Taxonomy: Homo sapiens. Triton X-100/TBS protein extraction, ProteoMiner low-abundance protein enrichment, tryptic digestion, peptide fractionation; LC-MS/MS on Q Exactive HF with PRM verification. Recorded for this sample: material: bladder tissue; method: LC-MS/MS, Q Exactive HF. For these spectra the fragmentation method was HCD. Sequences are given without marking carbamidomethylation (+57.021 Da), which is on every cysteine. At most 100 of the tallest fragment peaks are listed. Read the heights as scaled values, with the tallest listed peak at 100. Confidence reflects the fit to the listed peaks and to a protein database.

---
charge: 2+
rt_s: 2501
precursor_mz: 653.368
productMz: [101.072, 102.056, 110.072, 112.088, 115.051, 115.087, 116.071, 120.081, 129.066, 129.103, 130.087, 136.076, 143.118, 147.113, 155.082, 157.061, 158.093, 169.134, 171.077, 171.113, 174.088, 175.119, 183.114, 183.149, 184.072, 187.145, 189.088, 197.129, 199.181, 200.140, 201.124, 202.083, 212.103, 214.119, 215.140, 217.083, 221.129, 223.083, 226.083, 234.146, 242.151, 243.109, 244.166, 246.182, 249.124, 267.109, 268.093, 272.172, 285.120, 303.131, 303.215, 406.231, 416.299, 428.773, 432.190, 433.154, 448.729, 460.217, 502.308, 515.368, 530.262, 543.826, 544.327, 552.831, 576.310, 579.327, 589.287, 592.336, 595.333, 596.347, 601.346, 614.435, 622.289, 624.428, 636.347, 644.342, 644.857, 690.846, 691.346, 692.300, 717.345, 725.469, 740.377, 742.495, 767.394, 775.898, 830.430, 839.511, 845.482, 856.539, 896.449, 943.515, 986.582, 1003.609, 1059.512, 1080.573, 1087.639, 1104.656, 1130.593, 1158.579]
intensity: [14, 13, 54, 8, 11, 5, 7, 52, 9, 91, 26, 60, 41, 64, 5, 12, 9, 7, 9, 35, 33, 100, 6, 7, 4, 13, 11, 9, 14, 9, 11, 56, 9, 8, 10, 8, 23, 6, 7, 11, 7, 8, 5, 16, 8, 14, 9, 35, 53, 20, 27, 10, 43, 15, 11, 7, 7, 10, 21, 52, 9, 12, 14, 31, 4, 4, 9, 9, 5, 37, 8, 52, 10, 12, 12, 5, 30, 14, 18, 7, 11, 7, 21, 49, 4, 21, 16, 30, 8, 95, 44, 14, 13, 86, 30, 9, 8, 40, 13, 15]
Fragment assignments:
mz,ion
175.12,y1 +R
303.22,y2 +K
416.30,y3 +L
515.37,y4 +V
614.44,y5 +V
742.50,y6 +Q
856.54,y7 +N
428.77,y7^2
1003.61,y8 +F
502.31,y8^2
1104.66,y9 +T
552.83,y9^2
596.35,y10^2 +S
202.08,b2 +NS
303.13,b3 +T
692.30,b6 +FNQ
158.09,y1-NH3
725.47,y6-NH3
839.51,y7-NH3
986.58,y8-NH3
1087.64,y9-NH3
543.83,y9-H2O^2
184.07,b2-H2O
285.12,b3-H2O
432.19,b4-H2O
174.09,a2
644.86,p-NH3^2
171.08,int ST-H2O
189.09,int ST
221.13,int TF-CO
243.11,int NQ
249.12,int TF
101.07,immonium Q
112.09,immonium R-NH3
120.08,immonium F
544.33,y9-H2O^2 M+1
Peptide call: NSTFNQVVLKR
Conf.: secure
Calculated mass: 1304.7201 Da; Intensity explained: 52%; Backbone bonds with an ion: 10 of 10; From protein: Large ribosomal subunit protein eL18 (RPL18, Q07020); Position in protein: 40-50; Species: Homo sapiens; Neutral mass: 1304.721 Da; Order not fixed by the main ion series: none